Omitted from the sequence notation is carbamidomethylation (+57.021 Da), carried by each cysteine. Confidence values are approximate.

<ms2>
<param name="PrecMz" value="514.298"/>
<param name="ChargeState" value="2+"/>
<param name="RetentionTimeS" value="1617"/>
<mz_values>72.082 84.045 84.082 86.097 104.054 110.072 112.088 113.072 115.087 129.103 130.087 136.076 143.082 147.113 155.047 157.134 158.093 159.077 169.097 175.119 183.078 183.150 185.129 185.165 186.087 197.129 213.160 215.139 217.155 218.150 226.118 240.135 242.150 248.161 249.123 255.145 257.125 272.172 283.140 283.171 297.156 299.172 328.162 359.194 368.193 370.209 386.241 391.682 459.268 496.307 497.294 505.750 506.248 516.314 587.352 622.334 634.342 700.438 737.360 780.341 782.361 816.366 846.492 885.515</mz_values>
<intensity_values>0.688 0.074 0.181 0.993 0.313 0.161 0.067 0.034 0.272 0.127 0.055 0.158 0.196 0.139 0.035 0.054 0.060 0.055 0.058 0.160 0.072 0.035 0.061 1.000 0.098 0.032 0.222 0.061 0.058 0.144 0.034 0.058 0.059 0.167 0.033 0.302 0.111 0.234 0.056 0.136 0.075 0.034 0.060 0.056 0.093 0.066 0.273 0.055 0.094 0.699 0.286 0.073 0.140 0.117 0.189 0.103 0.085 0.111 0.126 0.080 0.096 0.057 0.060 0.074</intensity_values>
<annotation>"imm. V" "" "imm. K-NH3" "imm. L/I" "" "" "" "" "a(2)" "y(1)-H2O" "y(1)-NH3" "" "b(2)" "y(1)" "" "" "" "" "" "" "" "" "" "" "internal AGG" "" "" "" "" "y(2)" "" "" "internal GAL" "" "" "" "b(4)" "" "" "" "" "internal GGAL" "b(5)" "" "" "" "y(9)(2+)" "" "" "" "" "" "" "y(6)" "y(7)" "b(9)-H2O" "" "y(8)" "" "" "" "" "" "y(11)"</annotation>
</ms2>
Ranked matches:
#1 AAGGALAGAAVAK, 0.99
Modified residues: none
Chemical formula: C44H78N14O14
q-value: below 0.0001
Protein: Uncharacterized protein (Pden_3685, A1B8A8)
Precursor neutral mass: 1026.581 Da
Residues the ladder does not order: G8-V11

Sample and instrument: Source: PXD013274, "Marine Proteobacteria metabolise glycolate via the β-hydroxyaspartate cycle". The sample was taken from Paracoccus denitrificans PD1222. Recorded for this sample: strain: PD1222; material: cells; time: mid-exponential phase; extract: SDS lysate, tryptic peptides (SP3). The proteins had been digested by trypsin. The instrument in this experiment was Q Exactive.